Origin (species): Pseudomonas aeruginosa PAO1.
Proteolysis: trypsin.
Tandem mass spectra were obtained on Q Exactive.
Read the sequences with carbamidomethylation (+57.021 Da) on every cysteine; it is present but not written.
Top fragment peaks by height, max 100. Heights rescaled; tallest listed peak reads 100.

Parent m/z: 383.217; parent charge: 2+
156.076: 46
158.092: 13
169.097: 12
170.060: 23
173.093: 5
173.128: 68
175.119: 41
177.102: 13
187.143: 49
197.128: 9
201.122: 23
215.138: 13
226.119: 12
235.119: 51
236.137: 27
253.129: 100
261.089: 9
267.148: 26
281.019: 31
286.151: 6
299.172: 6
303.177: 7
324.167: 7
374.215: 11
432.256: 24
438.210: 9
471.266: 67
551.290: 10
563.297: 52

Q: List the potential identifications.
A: LTLNAPH
Match confidence: 99%

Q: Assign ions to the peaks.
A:
* 253.13 = y2
* 235.12 = y2-H2O
* 187.14 = a2
* 156.08 = y1
* 215.14 = b2
* 374.22 = precursor-H2O 2+
* 551.29 = y5
* 438.21 = y4
* 197.13 = b2-H2O
* 324.17 = y3
* 299.17 = int(LNA)